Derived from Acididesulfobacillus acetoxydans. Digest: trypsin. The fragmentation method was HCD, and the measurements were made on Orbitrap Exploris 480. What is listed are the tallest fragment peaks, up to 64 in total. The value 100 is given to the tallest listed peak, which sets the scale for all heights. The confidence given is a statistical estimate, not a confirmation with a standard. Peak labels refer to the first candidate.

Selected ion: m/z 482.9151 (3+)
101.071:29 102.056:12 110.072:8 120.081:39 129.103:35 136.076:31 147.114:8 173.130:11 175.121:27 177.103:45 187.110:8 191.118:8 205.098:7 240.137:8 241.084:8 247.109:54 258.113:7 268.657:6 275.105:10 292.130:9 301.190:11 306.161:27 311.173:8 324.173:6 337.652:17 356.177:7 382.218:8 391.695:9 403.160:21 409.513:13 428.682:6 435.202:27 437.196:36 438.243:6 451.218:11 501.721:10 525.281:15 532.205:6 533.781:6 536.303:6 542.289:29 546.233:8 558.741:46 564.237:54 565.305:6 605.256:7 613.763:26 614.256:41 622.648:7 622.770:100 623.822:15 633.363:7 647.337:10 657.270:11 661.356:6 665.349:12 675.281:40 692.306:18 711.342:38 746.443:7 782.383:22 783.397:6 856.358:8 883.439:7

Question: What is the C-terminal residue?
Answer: Lysine, i.e. K.

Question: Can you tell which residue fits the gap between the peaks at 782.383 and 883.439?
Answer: The difference is 101.056, which corresponds to threonine (T), residue mass 101.048.

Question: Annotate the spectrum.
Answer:
mz,ion
147.114,y1
301.190,y3
438.243,y4
525.281,y5
711.342,y7
356.177,y7(2+)
782.383,y8
391.695,y8(2+)
883.439,y9
451.218,b3
665.349,b5
129.103,y1-H2O
647.337,b5-H2O
324.173,b5-H2O(2+)
102.056,immonium E
110.072,immonium H
120.081,immonium F

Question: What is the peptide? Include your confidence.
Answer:
- M[+15.9949]RFLTAGESHGPK (99%)

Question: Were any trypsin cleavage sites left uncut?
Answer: 1 altogether: after R2.

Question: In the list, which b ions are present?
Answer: b3 and b5.

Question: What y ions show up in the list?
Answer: y1, y3, y4, y5, y7, y8 and y9.